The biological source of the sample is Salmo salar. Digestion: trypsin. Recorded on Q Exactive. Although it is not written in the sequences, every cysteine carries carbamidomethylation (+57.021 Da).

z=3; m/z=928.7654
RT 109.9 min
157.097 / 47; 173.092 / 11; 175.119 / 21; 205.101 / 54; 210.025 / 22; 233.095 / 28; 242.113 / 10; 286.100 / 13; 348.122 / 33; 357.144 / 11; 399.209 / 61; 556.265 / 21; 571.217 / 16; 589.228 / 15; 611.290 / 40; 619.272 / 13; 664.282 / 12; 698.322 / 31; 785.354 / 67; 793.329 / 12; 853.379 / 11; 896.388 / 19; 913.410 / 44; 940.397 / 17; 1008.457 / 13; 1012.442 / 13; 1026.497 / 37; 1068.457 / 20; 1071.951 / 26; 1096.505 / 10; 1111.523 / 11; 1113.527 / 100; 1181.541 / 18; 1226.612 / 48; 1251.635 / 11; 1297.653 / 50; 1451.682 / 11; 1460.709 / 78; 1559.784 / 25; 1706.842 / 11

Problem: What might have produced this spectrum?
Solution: TMDSTAVEGDAFVYALSLQSSPDSHR 0.99

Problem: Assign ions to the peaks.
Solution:
1113.527  y10
1460.709  y13
785.354  y7
399.209  y3
205.101  a2
1297.653  y12
1226.612  y11
913.410  y8
611.290  y5
1026.497  y9
348.122  b3
698.322  y6
233.095  b2
1559.784  y14
175.119  y1
896.388  y8-NH3
589.228  b6-H2O
1706.842  y15
173.092  int. TA
1096.505  y10-NH3